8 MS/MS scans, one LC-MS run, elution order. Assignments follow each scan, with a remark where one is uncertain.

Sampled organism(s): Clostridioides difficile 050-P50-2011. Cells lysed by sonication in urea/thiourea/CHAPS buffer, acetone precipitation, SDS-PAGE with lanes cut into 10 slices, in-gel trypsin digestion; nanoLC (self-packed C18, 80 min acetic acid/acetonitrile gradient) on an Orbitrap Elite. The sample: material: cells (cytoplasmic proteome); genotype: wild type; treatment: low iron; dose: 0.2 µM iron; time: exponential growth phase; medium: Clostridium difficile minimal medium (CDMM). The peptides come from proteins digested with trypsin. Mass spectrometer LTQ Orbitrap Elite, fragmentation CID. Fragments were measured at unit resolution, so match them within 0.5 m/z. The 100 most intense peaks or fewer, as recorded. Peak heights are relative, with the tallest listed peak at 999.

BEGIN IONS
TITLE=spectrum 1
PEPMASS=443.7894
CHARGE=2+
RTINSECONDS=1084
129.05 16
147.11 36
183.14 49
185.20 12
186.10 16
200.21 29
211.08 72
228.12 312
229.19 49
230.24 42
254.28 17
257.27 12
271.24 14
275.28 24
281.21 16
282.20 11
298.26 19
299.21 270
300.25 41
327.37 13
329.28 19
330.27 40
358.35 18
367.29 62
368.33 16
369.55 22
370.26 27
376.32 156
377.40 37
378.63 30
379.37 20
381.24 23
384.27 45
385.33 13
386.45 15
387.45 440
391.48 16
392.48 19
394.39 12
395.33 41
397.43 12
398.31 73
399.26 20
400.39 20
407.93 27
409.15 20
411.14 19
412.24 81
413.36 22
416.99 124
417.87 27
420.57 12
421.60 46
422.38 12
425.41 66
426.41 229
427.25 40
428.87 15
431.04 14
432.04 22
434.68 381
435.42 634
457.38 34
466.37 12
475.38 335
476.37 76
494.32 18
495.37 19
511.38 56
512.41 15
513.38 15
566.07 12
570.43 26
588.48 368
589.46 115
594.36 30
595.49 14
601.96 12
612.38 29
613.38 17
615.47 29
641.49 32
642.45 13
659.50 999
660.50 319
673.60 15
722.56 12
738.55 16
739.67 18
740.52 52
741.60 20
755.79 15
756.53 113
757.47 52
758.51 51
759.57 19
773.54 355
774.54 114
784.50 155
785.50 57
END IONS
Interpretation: INALVTKK
Confidence: 99%
Mods: none | Molecular formula: C40H75N11O11 | Backbone bonds with an ion: 7 of 7 | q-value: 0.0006
Peak assignments: y1+ (147.11) | a2+ (200.21) | b2-NH3+ (211.08) | b2+ (228.12) | y2+ (275.28) | b3+ (299.21) | y6++ (330.27) | y3+ (376.32) | y3+ iso1 (377.40) | a4+ (384.27) | y7++ (387.45) | b4-NH3+ (395.33) | b4+ (412.24) | b4+ iso1 (413.36) | parent-H2O++ (434.68) | y4-H2O+ (457.38) | y4+ (475.38) | y4+ iso1 (476.37) | b5+ (511.38) | b5+ iso1 (512.41) | y5-H2O+ (570.43) | y5+ (588.48) | y5+ iso1 (589.46) | b6-H2O+ (594.36) | b6+ (612.38) | y6-H2O+ (641.49) | y6+ (659.50) | y6+ iso1 (660.50) | b7+ (740.52) | b7+ iso1 (741.60) | y7-NH3+ (756.53) | y7-NH3+ iso1 (757.47) | y7+ (773.54) | y7+ iso1 (774.54)

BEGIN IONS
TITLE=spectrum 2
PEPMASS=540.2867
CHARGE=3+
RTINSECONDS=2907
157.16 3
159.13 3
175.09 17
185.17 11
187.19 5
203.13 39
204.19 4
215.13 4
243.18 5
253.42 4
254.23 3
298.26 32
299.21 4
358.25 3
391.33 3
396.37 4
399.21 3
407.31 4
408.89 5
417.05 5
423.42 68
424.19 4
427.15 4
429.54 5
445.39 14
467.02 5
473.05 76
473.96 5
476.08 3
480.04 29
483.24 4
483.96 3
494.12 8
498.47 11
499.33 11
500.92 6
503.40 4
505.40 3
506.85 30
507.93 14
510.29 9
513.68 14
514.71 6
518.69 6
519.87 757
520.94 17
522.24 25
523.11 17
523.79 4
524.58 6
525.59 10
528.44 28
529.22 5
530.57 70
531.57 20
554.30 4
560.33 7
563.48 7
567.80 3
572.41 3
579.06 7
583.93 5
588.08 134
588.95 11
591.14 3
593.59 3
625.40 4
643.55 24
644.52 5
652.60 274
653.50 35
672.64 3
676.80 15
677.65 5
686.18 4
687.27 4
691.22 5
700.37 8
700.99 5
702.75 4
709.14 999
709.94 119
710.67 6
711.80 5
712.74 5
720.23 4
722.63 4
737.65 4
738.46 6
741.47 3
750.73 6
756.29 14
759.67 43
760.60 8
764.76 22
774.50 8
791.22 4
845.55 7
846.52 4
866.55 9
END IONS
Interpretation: TTLEDTLPGKLM[+15.9949]QR
Confidence: 98%
Mods: oxidation on M12 | Molecular formula: C68H119N19O24S | Backbone bonds with an ion: 7 of 13 | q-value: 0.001
Peak assignments: b2+ (203.13) | b3-H2O+ (298.26) | y7++ (423.42) | y12+++ (473.05) | y8++ (480.04) | y13+++ (506.85) | b10-H2O++ (519.87) | y9++ (530.57) | y10++ (588.08) | y11++ (652.60) | y12++ (709.14) | y13++ (759.67)

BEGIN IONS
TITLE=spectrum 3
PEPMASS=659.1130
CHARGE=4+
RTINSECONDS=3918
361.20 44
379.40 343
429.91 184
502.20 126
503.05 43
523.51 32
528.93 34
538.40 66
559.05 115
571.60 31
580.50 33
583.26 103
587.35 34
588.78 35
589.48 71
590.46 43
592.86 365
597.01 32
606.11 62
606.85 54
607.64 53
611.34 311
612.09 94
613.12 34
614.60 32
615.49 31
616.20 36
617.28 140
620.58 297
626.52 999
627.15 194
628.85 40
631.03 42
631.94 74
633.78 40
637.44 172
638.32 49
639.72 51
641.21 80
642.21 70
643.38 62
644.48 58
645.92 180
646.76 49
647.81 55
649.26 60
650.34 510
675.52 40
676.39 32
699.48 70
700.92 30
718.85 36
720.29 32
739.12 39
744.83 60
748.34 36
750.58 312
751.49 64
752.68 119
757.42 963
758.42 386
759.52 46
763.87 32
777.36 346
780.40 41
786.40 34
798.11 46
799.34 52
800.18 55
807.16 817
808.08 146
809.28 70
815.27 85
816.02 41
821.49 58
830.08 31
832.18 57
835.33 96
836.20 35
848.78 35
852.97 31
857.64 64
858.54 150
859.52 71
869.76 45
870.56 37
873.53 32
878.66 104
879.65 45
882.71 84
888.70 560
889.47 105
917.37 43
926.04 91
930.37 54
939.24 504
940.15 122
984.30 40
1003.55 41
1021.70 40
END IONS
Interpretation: ATNPHQPGSSIKPLAIYTPAIDTLK
Confidence: 90%
Mods: none | Molecular formula: C119H193N31O36 | Backbone bonds with an ion: 7 of 24 | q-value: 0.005
Peak assignments: y3+ (361.20) | y7++ (379.40) | y8++ (429.91) | b17+++ (592.86) | y17+++ (611.34) | b18+++ (626.52) | b6+ (649.26) | b15++ (750.58) | y7+ (757.42) | y7+ iso1 (758.42) | b16++ (807.16) | y8+ (858.54) | y8+ iso1 (859.52) | b17++ (888.70) | b18++ (939.24)

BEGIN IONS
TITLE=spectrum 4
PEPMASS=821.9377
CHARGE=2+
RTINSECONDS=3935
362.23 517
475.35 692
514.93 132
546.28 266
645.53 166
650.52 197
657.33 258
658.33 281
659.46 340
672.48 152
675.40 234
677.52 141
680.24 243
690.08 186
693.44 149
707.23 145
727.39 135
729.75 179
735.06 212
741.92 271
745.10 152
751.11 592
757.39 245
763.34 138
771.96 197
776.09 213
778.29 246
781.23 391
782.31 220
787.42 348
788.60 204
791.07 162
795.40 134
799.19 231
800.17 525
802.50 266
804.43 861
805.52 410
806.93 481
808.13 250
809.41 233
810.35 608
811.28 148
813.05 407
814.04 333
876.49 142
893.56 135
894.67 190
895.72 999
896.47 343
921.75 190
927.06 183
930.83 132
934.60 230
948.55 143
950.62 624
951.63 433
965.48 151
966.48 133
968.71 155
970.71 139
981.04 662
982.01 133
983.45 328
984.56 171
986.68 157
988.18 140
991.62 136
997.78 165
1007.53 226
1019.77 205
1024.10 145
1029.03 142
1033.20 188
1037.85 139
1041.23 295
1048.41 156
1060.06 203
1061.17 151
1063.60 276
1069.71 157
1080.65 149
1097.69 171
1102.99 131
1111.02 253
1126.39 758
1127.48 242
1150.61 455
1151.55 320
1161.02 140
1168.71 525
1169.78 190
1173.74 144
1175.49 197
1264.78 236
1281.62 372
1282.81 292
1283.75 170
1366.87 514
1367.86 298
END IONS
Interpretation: YISESIYQLAITNK
Confidence: 99%
Mods: none | Molecular formula: C75H119N17O24 | Backbone bonds with an ion: 9 of 13 | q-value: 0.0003
Peak assignments: y3+ (362.23) | y4+ (475.35) | y5+ (546.28) | y6+ (659.46) | b6-H2O+ (675.40) | b6+ (693.44) | y7+ (787.42) | y7+ iso1 (788.60) | parent-H2O++ (813.05) | y8+ (950.62) | y8+ iso1 (951.63) | y9+ (1063.60) | b9-NH3+ (1080.65) | b9+ (1097.69) | y10+ (1150.61) | y10+ iso1 (1151.55) | b10+ (1168.71) | b10+ iso1 (1169.78) | b11-NH3+ (1264.78) | b11+ (1281.62) | b11+ iso1 (1282.81) | y12+ (1366.87) | y12+ iso1 (1367.86)

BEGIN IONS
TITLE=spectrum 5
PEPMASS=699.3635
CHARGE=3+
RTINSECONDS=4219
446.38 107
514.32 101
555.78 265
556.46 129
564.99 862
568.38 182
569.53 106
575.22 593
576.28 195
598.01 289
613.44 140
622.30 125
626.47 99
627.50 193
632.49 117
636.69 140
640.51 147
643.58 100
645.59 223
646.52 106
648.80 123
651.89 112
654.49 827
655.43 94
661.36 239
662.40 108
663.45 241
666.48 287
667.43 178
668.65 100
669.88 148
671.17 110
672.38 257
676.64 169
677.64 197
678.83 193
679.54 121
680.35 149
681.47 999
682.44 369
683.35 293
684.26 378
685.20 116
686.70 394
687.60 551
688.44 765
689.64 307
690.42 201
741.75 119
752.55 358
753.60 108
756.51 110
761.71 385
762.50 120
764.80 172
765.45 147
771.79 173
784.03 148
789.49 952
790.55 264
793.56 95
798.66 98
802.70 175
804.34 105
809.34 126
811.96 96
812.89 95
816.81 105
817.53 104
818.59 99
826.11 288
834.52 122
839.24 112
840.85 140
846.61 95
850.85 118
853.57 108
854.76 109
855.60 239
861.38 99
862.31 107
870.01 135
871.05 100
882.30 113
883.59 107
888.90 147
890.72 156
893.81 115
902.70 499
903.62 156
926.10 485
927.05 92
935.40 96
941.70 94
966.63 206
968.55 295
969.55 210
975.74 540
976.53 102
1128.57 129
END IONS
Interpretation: KDNPLLGDDPELTLEEAVK
Confidence: 99%
Mods: none | Molecular formula: C91H150N22O34 | Backbone bonds with an ion: 13 of 18 | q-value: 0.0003
Peak assignments: y4+ (446.38) | y10++ (564.99) | b5+ (568.38) | y5+ (575.22) | y5+ iso1 (576.28) | b11++ (598.01) | b12++ (654.49) | b6-H2O+ (663.45) | b6+ (681.47) | b6+ iso1 (682.44) | y6+ (688.44) | b14-H2O++ (752.55) | b14++ (761.71) | y7+ (789.49) | y7+ iso1 (790.55) | b15++ (826.11) | b8+ (853.57) | y16++ (870.01) | b16++ (890.72) | y8+ (902.70) | y8+ iso1 (903.62) | b17++ (926.10) | b9+ (968.55) | b9+ iso1 (969.55) | b18++ (975.74) | y10+ (1128.57)

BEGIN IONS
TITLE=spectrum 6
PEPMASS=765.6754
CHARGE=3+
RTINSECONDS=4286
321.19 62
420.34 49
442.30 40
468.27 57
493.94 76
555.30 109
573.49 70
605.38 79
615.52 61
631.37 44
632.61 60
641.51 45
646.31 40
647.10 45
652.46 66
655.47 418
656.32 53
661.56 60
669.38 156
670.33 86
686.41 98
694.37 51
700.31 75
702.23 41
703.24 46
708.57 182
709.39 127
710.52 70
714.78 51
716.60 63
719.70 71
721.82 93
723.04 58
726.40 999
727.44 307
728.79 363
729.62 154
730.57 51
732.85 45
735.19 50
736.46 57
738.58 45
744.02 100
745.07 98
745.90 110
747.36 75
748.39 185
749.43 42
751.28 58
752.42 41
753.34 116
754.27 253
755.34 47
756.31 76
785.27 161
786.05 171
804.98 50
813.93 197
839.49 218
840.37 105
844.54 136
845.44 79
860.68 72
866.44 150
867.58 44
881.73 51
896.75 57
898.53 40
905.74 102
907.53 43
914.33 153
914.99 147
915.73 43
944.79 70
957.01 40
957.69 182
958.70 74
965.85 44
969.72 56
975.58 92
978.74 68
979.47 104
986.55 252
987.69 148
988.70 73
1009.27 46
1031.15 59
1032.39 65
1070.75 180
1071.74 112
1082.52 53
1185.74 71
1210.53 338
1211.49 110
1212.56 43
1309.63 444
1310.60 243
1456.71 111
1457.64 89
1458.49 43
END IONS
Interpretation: LGPM[+15.9949]SFDSDDEVFLGNSFSSK
Confidence: 90%
Mods: oxidation on M4 | Molecular formula: C100H147N23O37S | Backbone bonds with an ion: 8 of 20 | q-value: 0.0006
Peak assignments: y3+ (321.19) | y4+ (468.27) | y5+ (555.30) | b6-H2O+ (631.37) | b12++ (655.47) | y6+ (669.38) | y6+ iso1 (670.33) | y7+ (726.40) | y7+ iso1 (727.44) | b13++ (728.79) | b14++ (785.27) | b15++ (813.93) | y8+ (839.49) | y8+ iso1 (840.37) | b17++ (914.33) | y9+ (986.55) | y9+ iso1 (987.69) | b11+ (1210.53) | b11+ iso1 (1211.49) | b12+ (1309.63) | b12+ iso1 (1310.60) | b13+ (1456.71) | b13+ iso1 (1457.64)

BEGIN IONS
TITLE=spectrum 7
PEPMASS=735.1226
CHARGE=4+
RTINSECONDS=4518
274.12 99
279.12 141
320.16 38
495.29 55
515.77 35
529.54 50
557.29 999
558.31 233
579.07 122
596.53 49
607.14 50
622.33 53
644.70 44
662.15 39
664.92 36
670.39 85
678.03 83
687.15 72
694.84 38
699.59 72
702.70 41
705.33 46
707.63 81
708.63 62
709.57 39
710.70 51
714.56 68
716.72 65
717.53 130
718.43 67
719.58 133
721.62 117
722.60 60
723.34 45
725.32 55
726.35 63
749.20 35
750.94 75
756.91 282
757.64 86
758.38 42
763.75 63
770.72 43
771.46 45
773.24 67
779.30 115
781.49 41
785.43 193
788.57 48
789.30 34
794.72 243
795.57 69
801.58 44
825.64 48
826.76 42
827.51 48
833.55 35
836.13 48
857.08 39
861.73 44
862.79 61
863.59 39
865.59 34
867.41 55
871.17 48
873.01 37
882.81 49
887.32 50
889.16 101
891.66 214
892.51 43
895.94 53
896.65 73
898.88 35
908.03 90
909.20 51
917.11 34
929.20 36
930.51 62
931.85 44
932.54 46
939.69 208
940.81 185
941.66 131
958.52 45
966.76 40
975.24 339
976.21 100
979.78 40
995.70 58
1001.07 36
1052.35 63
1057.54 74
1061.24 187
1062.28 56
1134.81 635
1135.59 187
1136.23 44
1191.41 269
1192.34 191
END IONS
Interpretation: KEIPM[+15.9949]DDLVVGDIVHLSAGDM[+15.9949]IPADVR
Confidence: 50%
Runners-up: KELPM[+15.9949]DDLVVGDIVHLSAGDM[+15.9949]IPADVR, 50%
Peak assignments (best match): y2+ (274.12) | y5++ (279.12) | y5+ (557.29) | y5+ iso1 (558.31) | b10++ (579.07) | y6+ (670.39) | b13++ (721.62) | b21+++ (756.91) | b22+++ (794.72) | b25+++ (889.16) | y17++ (891.66) | b17++ (939.69) | b8+ (958.52) | b18++ (975.24) | b9+ (1057.54) | b20++ (1061.24) | b21++ (1134.81) | b22++ (1191.41)

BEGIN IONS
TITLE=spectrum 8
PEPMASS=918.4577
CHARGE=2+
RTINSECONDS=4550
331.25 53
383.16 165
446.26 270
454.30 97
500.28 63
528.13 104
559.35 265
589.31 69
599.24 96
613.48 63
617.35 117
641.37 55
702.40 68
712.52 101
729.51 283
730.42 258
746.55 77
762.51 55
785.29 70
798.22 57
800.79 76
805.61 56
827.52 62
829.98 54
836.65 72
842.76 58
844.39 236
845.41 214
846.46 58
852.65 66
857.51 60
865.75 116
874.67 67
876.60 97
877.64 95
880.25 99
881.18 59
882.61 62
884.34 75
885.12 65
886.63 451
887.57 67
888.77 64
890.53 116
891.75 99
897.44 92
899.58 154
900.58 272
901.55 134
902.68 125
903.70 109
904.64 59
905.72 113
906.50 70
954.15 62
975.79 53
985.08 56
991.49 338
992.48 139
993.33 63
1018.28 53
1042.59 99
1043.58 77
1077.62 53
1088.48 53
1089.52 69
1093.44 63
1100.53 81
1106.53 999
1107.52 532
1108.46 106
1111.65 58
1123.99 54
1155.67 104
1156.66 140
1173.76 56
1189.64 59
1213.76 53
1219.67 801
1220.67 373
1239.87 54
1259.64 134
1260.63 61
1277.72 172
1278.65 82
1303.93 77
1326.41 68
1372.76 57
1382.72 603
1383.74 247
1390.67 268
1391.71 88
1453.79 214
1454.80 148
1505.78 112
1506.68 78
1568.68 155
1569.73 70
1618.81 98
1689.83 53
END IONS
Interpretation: GPIDAYLDM[+15.9949]DGIIDLAK
Confidence: 99%
Mods: oxidation on M9 | Molecular formula: C81H130N18O28S | Backbone bonds with an ion: 13 of 16 | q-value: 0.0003
Peak assignments: y3+ (331.25) | b4+ (383.16) | y4+ (446.26) | b5+ (454.30) | y5+ (559.35) | a6+ (589.31) | b6-H2O+ (599.24) | b6+ (617.35) | a7+ (702.40) | y7-NH3+ or b7-H2O+ (712.52) | y7+ (729.51) | b7+ (730.42) | y8+ (844.39) | y9+ (991.49) | b9+ (992.48) | b9+ iso1 (993.33) | y10-H2O+ (1088.48) | y10+ (1106.53) | y11+ (1219.67) | y11+ iso1 (1220.67) | b12-H2O+ (1259.64) | b12-H2O+ iso1 (1260.63) | b12+ (1277.72) | b12+ iso1 (1278.65) | b13-H2O+ (1372.76) | y12+ (1382.72) | y12+ iso1 (1383.74) | b13+ (1390.67) | b13+ iso1 (1391.71) | y13+ (1453.79) | y13+ iso1 (1454.80) | b14+ (1505.78) | b14+ iso1 (1506.68) | y14+ (1568.68) | y14+ iso1 (1569.73) | b15+ (1618.81) | b16+ (1689.83)